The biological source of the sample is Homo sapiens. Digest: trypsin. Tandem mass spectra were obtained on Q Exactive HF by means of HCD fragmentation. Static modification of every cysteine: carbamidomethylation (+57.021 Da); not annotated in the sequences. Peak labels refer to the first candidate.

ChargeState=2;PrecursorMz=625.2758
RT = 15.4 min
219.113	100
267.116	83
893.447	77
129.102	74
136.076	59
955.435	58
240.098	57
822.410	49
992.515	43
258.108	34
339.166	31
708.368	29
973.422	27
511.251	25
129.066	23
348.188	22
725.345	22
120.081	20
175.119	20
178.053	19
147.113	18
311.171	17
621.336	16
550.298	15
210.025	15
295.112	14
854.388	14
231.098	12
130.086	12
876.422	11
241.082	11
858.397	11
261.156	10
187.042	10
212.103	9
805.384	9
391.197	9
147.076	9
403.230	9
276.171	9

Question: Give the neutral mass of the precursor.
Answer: 1248.537 Da, found by subtracting 1.00728 from the m/z and multiplying the difference by 2.

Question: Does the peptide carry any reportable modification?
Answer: No modification to report.

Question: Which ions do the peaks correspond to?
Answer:
a2+ 267.116
y1-H2O+ 129.102
immonium Y 136.076
y8+ 955.435
y4+ 511.251
y3+ 348.188
y6+ 725.345
y1+ 147.113
b2+ 295.112
y7+ 854.388
y1-NH3+ 130.086
y2+ 261.156

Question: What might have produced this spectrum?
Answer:
1. YMTEVDYSNK - 99%

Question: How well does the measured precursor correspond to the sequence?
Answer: The error is +3.0 ppm relative to the theoretical m/z of 625.2739.

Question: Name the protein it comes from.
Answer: Caprin-2 (CAPRIN2, Q6IMN6), residues 374 to 383.